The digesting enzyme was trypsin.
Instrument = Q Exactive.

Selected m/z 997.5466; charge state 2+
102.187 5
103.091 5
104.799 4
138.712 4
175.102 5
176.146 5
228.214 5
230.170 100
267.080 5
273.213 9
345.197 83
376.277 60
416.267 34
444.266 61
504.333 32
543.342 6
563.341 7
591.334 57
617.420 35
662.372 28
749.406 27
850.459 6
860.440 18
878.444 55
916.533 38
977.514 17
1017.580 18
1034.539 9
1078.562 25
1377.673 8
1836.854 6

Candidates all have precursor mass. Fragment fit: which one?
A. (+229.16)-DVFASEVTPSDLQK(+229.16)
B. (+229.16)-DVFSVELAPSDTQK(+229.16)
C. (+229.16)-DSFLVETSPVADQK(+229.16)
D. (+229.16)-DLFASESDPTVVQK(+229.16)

Answer: A, (+229.16)-DVFASEVTPSDLQK(+229.16).

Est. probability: 0.99
Assignments: 230.170 tag ion | 345.197 b1+ | 444.266 b2+ | 376.277 y1+ | 591.334 b3+ | 878.444 b6+ | 916.533 y6+ | 617.420 y3+ | 416.267 a2+ | 504.333 y2+ | 662.372 b4+ | 749.406 b5+ | 1078.562 b8+ | 860.440 b6-H2O+ | 1017.580 y7+ | 977.514 b7+ | 1377.673 b11+ | 563.341 a3+